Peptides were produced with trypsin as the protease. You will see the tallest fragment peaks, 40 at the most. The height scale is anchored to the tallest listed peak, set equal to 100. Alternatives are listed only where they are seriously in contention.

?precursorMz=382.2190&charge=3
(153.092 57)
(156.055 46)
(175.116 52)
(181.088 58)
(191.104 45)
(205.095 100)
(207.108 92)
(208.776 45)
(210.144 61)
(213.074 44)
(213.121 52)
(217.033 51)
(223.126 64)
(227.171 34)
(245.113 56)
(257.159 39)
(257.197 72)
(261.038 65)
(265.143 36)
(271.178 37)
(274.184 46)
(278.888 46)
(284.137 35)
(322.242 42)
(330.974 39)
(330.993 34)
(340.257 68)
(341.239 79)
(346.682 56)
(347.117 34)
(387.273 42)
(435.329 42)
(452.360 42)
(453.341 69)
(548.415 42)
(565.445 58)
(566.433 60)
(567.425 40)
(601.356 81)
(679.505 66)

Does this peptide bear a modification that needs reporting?
No reportable modification.

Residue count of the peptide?
Number of residues: 10.

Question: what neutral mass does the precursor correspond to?
1143.635 Da, where the mass equals 3 times (m/z − 1.00728).

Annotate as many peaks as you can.
y1 +R (175.116) | y2 +V (274.184) | y3 +L (387.273) | y5 +DV (601.356) | b2 +GF (205.095) | y2-NH3 (257.159)

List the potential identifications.
GFNPKDVLVR
P(correct): 95%